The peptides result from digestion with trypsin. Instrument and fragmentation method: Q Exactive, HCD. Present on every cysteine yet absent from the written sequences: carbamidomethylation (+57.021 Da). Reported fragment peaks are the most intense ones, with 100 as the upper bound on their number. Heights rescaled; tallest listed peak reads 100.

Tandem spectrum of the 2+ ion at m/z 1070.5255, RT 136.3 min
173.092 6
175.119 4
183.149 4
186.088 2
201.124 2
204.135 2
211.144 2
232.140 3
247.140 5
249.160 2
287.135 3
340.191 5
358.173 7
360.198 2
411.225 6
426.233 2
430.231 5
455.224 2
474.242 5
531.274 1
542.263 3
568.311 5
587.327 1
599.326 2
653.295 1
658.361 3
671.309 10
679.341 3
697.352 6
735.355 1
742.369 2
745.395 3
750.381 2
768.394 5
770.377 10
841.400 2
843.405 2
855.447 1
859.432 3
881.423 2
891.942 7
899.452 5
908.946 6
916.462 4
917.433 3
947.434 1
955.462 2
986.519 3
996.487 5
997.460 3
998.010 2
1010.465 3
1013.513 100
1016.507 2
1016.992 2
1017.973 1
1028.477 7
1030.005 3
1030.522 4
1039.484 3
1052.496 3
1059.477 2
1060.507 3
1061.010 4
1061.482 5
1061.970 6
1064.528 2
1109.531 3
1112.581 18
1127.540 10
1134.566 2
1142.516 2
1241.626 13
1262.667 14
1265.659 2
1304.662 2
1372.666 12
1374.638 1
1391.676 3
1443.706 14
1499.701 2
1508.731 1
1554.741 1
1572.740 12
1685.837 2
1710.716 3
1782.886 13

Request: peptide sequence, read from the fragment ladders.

The 2+ precursor ion, m/z 1070.5255, has neutral mass 2139.036 Da.

y ladder from the C-terminus, baseline water + proton = 19.018:
y1 175.119: +156.101 = R
y2 232.140: +57.021 = G
y3 360.198: +128.058 = Q
y4 474.242: +114.044 = N
y5 587.327: +113.085 = L/I
y6 658.361: +71.034 = A
y7 745.395: +87.034 = S
y8 859.432: +114.037 = N
y9 916.462: +57.030 = G
y10 1013.513: +97.051 = P
y11 1112.581: +99.068 = V
y12 1241.626: +129.045 = E
y13 1372.666: +131.040 = M
y14 1443.706: +71.040 = A
y15 1572.740: +129.034 = E
y16 1685.837: +113.097 = L/I
y17 1782.886: +97.049 = P
Subtracting the last y ion from MH+: 357.16 = an open gap

b series from the N-terminal end, starting value H+ (1.007):
b2 173.092: +172.085 = maybe A + T; order not shown
b4 358.173: +185.081 = maybe A + N, or G + Q; order not shown
b5 455.224: +97.051 = P
b6 568.311: +113.087 = L/I
b7 697.352: +129.041 = E
b8 768.394: +71.042 = A
b10 1028.477: +260.083 = maybe E + M; order not shown
b11 1127.540: +99.063 = V

Together the steps give <gap 172.085><gap 185.081>PLEAMEVPGNSALNQGR, with each open stretch written as its mass. Leu and Ile weigh the same, so both are written L.

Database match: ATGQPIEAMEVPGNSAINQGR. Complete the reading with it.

172.085: AT, 172.085 by calculation
185.081: GQ, 185.080 by calculation
Peptide mass: 2139.038 Da (calculated).

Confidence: very strong, 99%
Marked peaks: 175.119: y1 | 232.140: y2 | 360.198: y3 | 474.242: y4 | 587.327: y5 | 658.361: y6 | 745.395: y7 | 859.432: y8 | 916.462: y9 | 1013.513: y10 | 1112.581: y11 | 1241.626: y12 | 1372.666: y13 | 1443.706: y14 | 1572.740: y15 | 1685.837: y16 | 843.405: y16++ | 1782.886: y17 | 891.942: y17++ | 173.092: b2 | 358.173: b4 | 455.224: b5 | 568.311: b6 | 697.352: b7 | 768.394: b8 | 1028.477: b10 | 1127.540: b11 | 996.487: y10-NH3 | 1554.741: y15-H2O | 679.341: b7-H2O | 750.381: b8-H2O | 881.423: b9-H2O | 1010.465: b10-H2O | 1109.531: b11-H2O | 183.149: int PI-CO | 186.088: int GQ | 211.144: int PI | 287.135: int TGQ | 411.225: int PIEA | 542.263: int PIEAM | 671.309: int PIEAME